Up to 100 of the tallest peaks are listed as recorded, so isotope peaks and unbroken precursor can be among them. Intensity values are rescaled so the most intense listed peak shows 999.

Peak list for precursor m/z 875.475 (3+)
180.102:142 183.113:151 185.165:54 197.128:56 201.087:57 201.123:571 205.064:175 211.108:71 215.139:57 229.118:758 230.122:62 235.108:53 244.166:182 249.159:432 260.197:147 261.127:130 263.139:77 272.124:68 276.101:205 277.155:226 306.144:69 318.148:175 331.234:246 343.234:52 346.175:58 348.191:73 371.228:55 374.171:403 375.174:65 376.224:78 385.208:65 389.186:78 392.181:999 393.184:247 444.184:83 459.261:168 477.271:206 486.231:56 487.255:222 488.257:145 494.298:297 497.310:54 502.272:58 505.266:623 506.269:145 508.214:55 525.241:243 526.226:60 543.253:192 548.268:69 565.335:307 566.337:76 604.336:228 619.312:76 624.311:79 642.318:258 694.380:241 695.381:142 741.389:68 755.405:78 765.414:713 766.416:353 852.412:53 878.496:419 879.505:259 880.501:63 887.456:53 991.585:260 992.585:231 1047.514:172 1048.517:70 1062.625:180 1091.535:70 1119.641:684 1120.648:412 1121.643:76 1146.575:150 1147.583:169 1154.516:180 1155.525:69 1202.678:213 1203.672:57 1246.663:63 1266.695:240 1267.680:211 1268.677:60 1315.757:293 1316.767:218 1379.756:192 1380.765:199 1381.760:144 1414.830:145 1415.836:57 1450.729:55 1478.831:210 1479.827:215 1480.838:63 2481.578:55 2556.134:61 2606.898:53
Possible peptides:
- EVYIVGSGGQGVVLM(+15.99)GALLAEAYALK (high, 99%)
Mods: oxidation on M15 | Chemical formula: C119H194N28O36S | Calculated monoisotopic mass: 2623.3931 Da | Backbone bonds with an ion: 18 of 25 | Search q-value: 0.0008 | Source protein: Pyruvate:ferredoxin oxidoreductase and related 2-oxoacid:ferredoxin oxidoreductases, gamma subunit (porG, B5Y9E1) | Residues: 4-29 | Neutral mass: 2623.403 Da
Interpreted peaks:
260.197,y2
331.234,y3
494.298,y4
565.335,y5
694.380,y6
765.414,y7
878.496,y8
991.585,y9
1062.625,y10
1119.641,y11
1266.695,y12
1379.756,y13
1478.831,y14
229.118,b2
392.181,b3
505.266,b4
604.336,b5
1047.514,b11
1146.575,b12
477.271,y4-NH3
1202.678,y12-CH4SO
1315.757,y13-CH4SO
1414.830,y14-CH4SO
211.108,b2-H2O
374.171,b3-H2O
487.255,b4-H2O
201.123,a2
201.087,internal AE
205.064,internal M(+15.99)G
235.108,internal AY
249.159,internal YI-CO
261.127,internal LM(+15.99)
263.139,internal VY
272.124,internal AEA
276.101,internal M(+15.99)GA
277.155,internal YI
306.144,internal AYA
318.148,internal LM(+15.99)G
348.191,internal YAL
376.224,internal VYI
385.208,internal LAEA
389.186,internal LM(+15.99)GA
459.261,internal VVLM(+15.99)
230.122,b2 isotope
375.174,b3-H2O isotope
393.184,b3 isotope
488.257,b4-H2O isotope
506.269,b4 isotope
566.337,y5 isotope
695.381,y6 isotope
766.416,y7 isotope
879.505,y8 isotope
880.501,y8 2nd isotope
992.585,y9 isotope
1048.517,b11 isotope
1120.648,y11 isotope
1121.643,y11 2nd isotope
1147.583,b12 isotope
1203.672,y12-CH4SO isotope
1316.767,y13-CH4SO isotope
1380.765,y13 isotope
1381.760,y13 2nd isotope
1415.836,y14-CH4SO isotope
1479.827,y14 isotope
1480.838,y14 2nd isotope

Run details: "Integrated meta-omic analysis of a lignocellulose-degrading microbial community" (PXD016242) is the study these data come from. Experimental condition: organism: SEM1b microbial consortium (Ruminiclostridium thermocellum, Coprothermobacter proteolyticus, Methanothermobacter thermautotrophicus and others); material: cells from culture; medium: spruce cellulose medium; time: 13 h. The digestion used trypsin. Data were collected with HCD fragmentation on Q Exactive.